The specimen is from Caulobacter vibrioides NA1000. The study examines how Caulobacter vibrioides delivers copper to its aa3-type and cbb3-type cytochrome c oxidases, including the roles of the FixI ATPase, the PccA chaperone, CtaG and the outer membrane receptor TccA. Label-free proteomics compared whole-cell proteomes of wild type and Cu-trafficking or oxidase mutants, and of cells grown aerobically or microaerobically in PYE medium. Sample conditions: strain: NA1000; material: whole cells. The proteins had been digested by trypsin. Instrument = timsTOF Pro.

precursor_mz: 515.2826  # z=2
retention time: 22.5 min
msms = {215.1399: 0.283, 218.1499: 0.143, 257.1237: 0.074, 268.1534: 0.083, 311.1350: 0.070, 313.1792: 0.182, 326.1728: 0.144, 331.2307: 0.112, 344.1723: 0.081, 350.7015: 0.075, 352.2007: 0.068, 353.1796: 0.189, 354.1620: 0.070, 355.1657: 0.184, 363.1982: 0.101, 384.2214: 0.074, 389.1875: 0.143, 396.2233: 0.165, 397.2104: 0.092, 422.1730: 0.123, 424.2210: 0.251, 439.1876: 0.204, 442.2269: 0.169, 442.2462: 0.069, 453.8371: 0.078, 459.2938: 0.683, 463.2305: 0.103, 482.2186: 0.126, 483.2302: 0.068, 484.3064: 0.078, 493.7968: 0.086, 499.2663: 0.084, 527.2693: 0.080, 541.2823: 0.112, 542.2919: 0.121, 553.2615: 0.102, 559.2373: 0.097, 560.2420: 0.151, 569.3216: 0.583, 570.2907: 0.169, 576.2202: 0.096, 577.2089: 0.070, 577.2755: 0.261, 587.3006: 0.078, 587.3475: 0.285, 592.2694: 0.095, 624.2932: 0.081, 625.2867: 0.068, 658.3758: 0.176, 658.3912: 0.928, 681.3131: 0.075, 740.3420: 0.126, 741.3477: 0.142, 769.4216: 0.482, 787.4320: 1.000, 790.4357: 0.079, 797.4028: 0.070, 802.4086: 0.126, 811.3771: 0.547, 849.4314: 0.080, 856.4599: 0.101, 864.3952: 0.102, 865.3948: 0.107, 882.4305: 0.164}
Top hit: ELEAQGALAK, probability 0.99
Formula: C44H76N12O16
Theoretical neutral mass: 1028.5502 Da
Mass error: +0.4 ppm
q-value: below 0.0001
Source protein: Ribonuclease R (rnr, A0A0H3CAS2)
Residues the ladder does not order: E1-L2, G6-A7, A9-K10
Fragment assignments:
218.1499,y2
331.2307,y3
459.2938,y5
587.3475,y6
658.3912,y7
787.4320,y8
769.4216,y8-H2O
442.2462,y9-NH3++
354.1620,b3-H2O
553.2615,b5-H2O
681.3131,b7-H2O
215.1399,a2
257.1237,internal-AQG
442.2269,internal-LEAQ
Probably co-isolated: FAAYNGQMK (2+), giving y4 463.2305, y5 577.2755, y6 740.3420, y7 811.3771